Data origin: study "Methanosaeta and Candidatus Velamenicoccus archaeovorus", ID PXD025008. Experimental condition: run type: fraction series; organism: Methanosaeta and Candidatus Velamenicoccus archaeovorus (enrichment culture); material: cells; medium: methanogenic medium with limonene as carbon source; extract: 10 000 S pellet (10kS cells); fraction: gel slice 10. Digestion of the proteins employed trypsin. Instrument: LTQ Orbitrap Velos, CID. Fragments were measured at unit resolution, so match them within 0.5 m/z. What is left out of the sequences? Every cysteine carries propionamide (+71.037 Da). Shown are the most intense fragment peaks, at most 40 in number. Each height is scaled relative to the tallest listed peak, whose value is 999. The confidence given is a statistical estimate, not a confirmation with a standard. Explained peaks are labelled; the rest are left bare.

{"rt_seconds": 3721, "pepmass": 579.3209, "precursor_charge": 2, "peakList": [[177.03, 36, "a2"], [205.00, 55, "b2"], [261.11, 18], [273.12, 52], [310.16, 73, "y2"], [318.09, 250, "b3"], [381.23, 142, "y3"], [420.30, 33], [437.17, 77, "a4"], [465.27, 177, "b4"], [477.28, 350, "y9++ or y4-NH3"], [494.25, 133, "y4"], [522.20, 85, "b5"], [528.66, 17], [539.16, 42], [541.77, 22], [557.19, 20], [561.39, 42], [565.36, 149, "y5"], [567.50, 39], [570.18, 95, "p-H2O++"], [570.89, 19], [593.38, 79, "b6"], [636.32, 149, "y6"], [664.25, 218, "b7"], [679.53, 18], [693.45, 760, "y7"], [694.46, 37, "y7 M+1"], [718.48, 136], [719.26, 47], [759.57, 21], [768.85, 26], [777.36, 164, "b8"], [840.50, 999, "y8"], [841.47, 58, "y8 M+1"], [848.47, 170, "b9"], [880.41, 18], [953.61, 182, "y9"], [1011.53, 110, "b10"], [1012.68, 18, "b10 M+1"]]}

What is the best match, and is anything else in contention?
GFIFGAALAYK
Confidence: 0.99

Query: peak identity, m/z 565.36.
m/z 565.36 is assigned as y5, that is, the last 5 residues (ALAYK), charge 1+.

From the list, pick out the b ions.
b2, b3, b4, b5, b6, b7, b8, b9 and b10.

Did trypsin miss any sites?
There are none.

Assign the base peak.
m/z 840.50 is assigned as y8, that is, the last 8 residues (FGAALAYK), charge 1+.